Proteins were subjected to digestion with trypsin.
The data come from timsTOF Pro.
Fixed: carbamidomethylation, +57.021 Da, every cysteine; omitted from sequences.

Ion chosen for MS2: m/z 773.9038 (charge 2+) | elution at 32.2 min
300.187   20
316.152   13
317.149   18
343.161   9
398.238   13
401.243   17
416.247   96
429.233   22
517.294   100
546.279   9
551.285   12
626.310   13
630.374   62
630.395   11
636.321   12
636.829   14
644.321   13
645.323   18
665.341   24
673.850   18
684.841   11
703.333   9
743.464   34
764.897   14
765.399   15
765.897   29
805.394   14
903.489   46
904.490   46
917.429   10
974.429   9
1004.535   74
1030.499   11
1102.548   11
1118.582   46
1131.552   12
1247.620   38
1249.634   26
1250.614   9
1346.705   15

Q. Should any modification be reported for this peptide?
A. No.

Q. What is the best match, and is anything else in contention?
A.
1. SIVENTCIITPTAK, 0.99

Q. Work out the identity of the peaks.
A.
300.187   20 b3
316.152   13 ?
317.149   18 ?
343.161   9 int VEN
398.238   13 y4-H2O
401.243   17 ?
416.247   96 y4
429.233   22 b4
517.294   100 y5
546.279   9 ?
551.285   12 y10-NH3 2+
626.310   13 b6-H2O
630.374   62 y6
630.395   11 ?
636.321   12 ?
636.829   14 ?
644.321   13 b6
645.323   18 ?
665.341   24 y12-NH3 2+
673.850   18 y12 2+
684.841   11 ?
703.333   9 ?
743.464   34 y7
764.897   14 prec-H2O 2+
765.399   15 prec-NH3 2+
765.897   29 ?
805.394   14 ?
903.489   46 y8
904.490   46 y8 isotope
917.429   10 b8
974.429   9 ?
1004.535   74 y9
1030.499   11 b9
1102.548   11 ?
1118.582   46 y10
1131.552   12 b10
1247.620   38 y11
1249.634   26 ?
1250.614   9 ?
1346.705   15 y12

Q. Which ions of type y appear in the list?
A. y4, y5, y6, y7, y8, y9, y10, y11 and y12.

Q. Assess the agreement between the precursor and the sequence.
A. Expected m/z 773.9109; deviation -9.2 ppm.

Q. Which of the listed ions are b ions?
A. b3, b4, b6, b8, b9 and b10.

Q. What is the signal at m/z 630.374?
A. m/z 630.374: y6, the last 6 residues (ITPTAK), charge 1+.